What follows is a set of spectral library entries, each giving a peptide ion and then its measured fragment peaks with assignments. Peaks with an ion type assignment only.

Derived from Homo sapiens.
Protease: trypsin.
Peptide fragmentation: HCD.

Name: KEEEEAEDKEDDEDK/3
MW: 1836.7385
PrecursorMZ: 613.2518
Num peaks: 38
129.102 999 y1-18
130.086 226 y1-17
147.113 421 y1
201.086 53 internal EA
240.134 93 b2-18
241.082 117 internal EE-18
241.118 77 b2-17
245.077 64 internal ED
245.113 51 y2-17
258.145 66 b2
259.093 107 internal EE
262.139 712 y2
369.176 84 b3-18
373.172 279 y3-18
391.181 325 y3
439.689 254 y7(2+)
497.204 286 y8(2+)
506.212 150 y4
597.246 228 y10(2+)
607.258 85 precursor-18(3+)
607.579 932 precursor-17(3+)
621.238 264 y5
645.265 124 b5
666.773 284 b11(2+)
716.304 140 b6
717.278 92 y12-18(2+)
724.290 100 b12(2+)
726.294 83 y12(2+)
732.268 106 y6-18
750.280 566 y6
788.813 78 b13(2+)
790.812 299 y13(2+)
845.356 233 b7
846.322 448 b14(2+)
855.323 495 y14(2+)
878.379 132 y7
960.386 293 b8
993.392 94 y8
Estimated probability: 0.99

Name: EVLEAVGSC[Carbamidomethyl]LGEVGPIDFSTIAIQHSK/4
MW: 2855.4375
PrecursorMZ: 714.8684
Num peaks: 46
201.123 523 a2
229.118 327 b2
234.144 185 y2
243.133 360 internal LE
268.166 120 internal GPI
287.080 118 internal GSC[Carbamidomethyl]-18
300.155 217 internal EAV
305.092 111 internal GSC[Carbamidomethyl]
314.171 344 internal LEA
324.192 260 b3-18
326.171 352 internal PID
342.202 176 b3
371.201 376 y3
383.192 311 internal EVGP
413.237 109 internal VLEA
453.234 279 b4-18
471.248 118 b4
481.253 160 y4-18
482.242 178 y4-17
486.265 153 y13(3+)
499.263 441 y4
524.272 330 b5-18
542.282 370 b5
612.348 466 y5
623.341 181 b6-18
623.821 134 y11(2+)
641.352 446 b6
680.363 158 y12(2+)
683.384 907 y6
698.370 310 b7
728.893 652 y13(2+)
748.398 111 y14-18(2+)
757.405 999 y14(2+)
785.409 114 b8
796.470 316 y7
806.940 462 y15(2+)
897.518 431 y8
899.968 488 y17(2+)
927.424 171 b9-18
945.438 140 b9
984.549 724 y9
1131.616 652 y10
1246.640 777 y11
1359.743 127 y12
1456.770 159 y13
1513.818 168 y14
Estimated probability: 0.99

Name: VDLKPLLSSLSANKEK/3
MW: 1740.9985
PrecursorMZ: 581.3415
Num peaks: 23
102.055 120 imm. E
129.102 953 y1-18
130.086 109 y1-17
147.113 141 y1
215.102 248 b2
482.259 103 y9(2+)
518.293 178 y4
548.317 99 y15(3+)
589.329 248 y5
643.870 425 y12(2+)
666.419 183 b6
676.362 999 y6
707.917 128 y13(2+)
708.424 148 y13(2+) isotope
779.498 154 b7
789.445 396 y7
821.968 153 y15(2+)
876.476 179 y8
935.561 131 b9-18
953.556 234 b9
963.512 239 y9
1286.727 107 y12
1287.733 112 y12 isotope
Estimated probability: 0.99